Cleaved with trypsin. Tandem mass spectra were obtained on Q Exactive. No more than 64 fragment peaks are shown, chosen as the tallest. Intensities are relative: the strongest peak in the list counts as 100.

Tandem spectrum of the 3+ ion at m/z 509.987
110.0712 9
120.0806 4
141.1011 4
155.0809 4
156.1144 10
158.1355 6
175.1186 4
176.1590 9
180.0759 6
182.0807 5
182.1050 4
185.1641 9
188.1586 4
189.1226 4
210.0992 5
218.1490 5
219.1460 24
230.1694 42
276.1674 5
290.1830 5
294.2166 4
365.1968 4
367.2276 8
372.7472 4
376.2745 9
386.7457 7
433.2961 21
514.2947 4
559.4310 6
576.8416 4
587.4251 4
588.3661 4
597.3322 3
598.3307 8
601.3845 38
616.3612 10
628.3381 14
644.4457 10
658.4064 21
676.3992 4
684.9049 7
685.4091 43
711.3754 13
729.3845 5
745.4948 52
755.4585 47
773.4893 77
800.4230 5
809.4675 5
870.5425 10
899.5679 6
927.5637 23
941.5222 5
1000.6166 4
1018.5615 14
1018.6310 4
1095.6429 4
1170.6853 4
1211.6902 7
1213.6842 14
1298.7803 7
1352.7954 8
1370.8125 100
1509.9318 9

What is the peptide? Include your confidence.
  (tmt)-K(tmt)GEPGPAGK(tmt) 0.99

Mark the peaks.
{"155.0809": "internal PG", "230.1694": "tag ion", "294.2166": "b1²⁺", "376.2745": "y1", "433.2961": "y2", "559.4310": "a1", "576.8416": "b8²⁺", "587.4251": "b1", "601.3845": "y4", "644.4457": "b2", "658.4064": "y5", "745.4948": "a3", "755.4585": "y6", "773.4893": "b3", "870.5425": "b4", "899.5679": "a5", "927.5637": "b5", "941.5222": "y8", "1095.6429": "b7"}

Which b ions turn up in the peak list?
b1, b2, b3, b4, b5, b7 and b8.

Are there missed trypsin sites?
Yes: after K1 (1 in all).